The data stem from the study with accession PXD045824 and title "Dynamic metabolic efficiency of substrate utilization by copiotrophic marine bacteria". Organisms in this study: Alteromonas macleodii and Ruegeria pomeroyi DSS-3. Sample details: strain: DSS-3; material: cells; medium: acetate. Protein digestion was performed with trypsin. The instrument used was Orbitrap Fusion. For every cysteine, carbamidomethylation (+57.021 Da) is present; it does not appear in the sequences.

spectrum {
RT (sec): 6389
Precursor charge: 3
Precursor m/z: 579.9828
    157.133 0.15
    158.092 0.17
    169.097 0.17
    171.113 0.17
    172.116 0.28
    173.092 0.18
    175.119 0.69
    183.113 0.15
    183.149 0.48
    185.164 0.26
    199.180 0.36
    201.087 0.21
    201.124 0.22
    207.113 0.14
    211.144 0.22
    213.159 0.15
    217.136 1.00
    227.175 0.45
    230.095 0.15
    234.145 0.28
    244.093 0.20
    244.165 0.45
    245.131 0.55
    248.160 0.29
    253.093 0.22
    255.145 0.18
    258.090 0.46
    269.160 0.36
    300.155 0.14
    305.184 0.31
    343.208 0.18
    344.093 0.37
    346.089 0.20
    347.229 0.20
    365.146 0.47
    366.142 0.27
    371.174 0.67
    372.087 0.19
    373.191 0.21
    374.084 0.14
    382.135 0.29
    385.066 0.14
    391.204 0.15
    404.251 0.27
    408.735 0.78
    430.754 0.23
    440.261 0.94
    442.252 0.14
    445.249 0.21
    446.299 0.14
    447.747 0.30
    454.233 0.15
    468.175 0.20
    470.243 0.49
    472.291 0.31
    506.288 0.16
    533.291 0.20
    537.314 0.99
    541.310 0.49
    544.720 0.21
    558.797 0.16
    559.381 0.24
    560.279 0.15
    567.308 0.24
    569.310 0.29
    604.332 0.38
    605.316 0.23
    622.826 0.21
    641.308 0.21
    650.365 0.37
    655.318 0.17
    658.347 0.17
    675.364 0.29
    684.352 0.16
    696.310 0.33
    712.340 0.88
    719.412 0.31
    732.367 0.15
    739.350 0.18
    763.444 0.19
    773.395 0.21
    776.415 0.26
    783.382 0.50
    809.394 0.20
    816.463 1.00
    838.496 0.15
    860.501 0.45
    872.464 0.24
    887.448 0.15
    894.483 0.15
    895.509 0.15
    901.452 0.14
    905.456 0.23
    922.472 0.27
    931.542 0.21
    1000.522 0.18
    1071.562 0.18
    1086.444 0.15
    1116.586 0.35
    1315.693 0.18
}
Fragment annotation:
| m/z | ion |
|---|---|
| 248.160 | y2 +TK |
| 347.229 | y3 +V |
| 446.299 | y4 +V |
| 559.381 | y5 +L |
| 719.412 | y6 +C |
| 816.463 | y7 +P |
| 408.735 | y7++ |
| 655.318 | b6 |
| 712.340 | b7 +G |
| 809.394 | b8 +P |
| 922.472 | b9 +L |
| 894.483 | a9 |
What it could be:
1) AALDHFGPLPCLVVTK (99%)
Elemental formula: C80H128N20O21S
Precursor mass error: -1.0 ppm
Explained intensity: 16%
Taxon: Ruegeria pomeroyi
Precursor neutral mass: 1736.927 Da
Residues whose order the peaks leave open: A1-F6, T15-K16
Likely interfering peptide: MLVQRPIYDQAVETAAEVASK/4 at m/z 580.56, with y2 234.145, b2 245.131, y3 305.184, y4 404.251, y5 533.291, y6 604.332, y7 675.364, y8 776.415, b7 838.496, y9 905.456, b9 1116.586